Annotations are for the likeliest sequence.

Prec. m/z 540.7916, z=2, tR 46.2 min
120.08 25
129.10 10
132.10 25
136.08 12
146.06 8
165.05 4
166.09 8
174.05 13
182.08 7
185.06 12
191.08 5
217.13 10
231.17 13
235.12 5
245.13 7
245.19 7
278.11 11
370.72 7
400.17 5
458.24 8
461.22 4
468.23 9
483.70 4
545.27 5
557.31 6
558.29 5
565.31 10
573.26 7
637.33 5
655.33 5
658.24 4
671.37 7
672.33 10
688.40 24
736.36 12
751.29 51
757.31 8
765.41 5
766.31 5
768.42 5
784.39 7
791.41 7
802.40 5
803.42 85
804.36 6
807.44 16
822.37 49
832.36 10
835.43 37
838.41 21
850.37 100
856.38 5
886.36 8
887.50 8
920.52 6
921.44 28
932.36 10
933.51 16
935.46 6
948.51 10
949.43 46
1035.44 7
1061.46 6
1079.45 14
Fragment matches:
* 120.08 = immonium F
* 166.09 = y1
* 217.13 = a2
* 245.13 = b2
* 765.41 = y6
* 784.39 = b7-H2O
* 802.40 = b7
* 933.51 = y8
Proposed sequence: FPATEKQIF
Confidence in the match: highly likely, 90%
Modifications: none | Calculated monoisotopic mass: 1079.5651 Da | Precursor mass error: +3.2 ppm | Source protein: Calcium-binding and coiled-coil domain-containing protein 2 (CALCOCO2, Q13137) | Residues whose order the peaks leave open: T4-Q7

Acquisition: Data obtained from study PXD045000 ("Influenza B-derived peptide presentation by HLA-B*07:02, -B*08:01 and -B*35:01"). Source species: Homo sapiens. Sample details: strain: C1R.B*35:01; material: B-lymphoblastoid cells; genotype: transfected with HLA-B*35:01; treatment: uninfected; extract: HLA class I peptides immunopurified with W6/32 antibody; fraction: pool 1. The experiment did not involve protease digestion of the sample. Measurements were performed with Q Exactive as the instrument.